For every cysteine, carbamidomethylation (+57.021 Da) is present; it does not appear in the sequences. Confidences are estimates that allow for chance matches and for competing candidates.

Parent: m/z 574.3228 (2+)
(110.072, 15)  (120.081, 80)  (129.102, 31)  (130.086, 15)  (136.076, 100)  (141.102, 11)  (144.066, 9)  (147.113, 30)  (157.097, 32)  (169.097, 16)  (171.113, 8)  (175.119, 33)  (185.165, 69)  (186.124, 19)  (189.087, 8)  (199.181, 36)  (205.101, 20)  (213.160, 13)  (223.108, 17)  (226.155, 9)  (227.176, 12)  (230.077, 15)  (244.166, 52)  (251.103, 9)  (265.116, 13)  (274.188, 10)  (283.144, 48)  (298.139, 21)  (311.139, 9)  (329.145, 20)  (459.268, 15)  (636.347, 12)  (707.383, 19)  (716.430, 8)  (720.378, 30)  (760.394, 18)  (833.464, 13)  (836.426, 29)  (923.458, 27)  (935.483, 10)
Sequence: VIDNVYSIPK, 55%
Assigned peaks: [(136.076, "Imm-Y"), (185.165, "a2"), (244.166, "y2"), (129.102, "y1-H2O"), (147.113, "y1"), (329.145, "internal-DNV"), (130.086, "y1-NH3"), (213.160, "b2"), (935.483, "y8"), (226.155, "y2-H2O")]

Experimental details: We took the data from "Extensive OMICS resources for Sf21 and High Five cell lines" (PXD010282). Species listed for the study: Spodoptera frugiperda and Trichoplusia ni. The sample: strain: Sf21; material: cells; extract: tryptic peptides, high pH reversed-phase prefractionated; method: MaxQuant Andromeda peak list, HCD FTMS. The digestion used trypsin. Where isotope peaks gave a fragment's charge, it was converted to its singly charged m/z.